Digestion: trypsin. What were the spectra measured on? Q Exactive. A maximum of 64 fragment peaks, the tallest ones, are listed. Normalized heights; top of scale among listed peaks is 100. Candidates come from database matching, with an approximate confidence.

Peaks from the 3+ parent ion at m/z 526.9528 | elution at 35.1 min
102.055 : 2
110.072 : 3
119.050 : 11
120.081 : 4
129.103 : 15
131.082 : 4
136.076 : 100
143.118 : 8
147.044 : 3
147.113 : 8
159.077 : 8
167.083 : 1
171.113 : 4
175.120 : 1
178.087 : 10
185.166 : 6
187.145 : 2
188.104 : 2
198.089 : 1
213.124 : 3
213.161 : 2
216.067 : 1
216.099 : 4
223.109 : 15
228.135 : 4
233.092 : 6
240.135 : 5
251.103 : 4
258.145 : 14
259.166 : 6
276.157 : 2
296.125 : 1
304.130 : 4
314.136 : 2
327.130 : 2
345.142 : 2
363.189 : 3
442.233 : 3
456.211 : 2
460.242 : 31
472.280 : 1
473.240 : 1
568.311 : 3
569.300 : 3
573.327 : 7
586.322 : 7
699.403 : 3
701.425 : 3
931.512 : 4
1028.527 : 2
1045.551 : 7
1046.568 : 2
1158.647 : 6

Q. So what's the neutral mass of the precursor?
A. Using (m/z − 1.00728) × 3, the mass is 1577.837 Da.

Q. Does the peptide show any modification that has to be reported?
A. No modifications to list.

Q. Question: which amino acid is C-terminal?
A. Lysine, i.e. K.

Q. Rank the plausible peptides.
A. YSAVINTEKIPSEK
Estimated confidence: confident

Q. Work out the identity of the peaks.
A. {"102.055": "Imm-E", "129.103": "y1-H2O", "131.082": "int(SA-CO)", "136.076": "Imm-Y", "143.118": "int(AV-CO)", "147.113": "y1", "159.077": "int(SA)", "171.113": "int(AV)", "185.166": "int(VI-CO)", "188.104": "int(NT-CO)", "198.089": "int(NT-H2O)", "213.161": "int(VI)", "216.099": "int(NT)", "223.109": "a2", "228.135": "int(IN)", "233.092": "b2-H2O", "251.103": "b2", "258.145": "y2-H2O", "276.157": "y2", "296.125": "int(PSE-H2O)", "304.130": "b3-H2O", "314.136": "int(PSE)", "327.130": "int(NTE-H2O)", "345.142": "int(NTE)", "363.189": "y3", "442.233": "y4-H2O", "460.242": "y4", "472.280": "int(TEKI)", "473.240": "int(NTEK)", "573.327": "y5", "701.425": "y6", "931.512": "y8", "1028.527": "y9-NH3", "1045.551": "y9", "1158.647": "y10"}

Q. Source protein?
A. Lrp/AsnC family transcriptional regulator (FUT82_14695, A0AAE6IW75, Treponema phagedenis), residues 49 to 62; number of other genes with the same peptide: 1.

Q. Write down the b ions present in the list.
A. b2.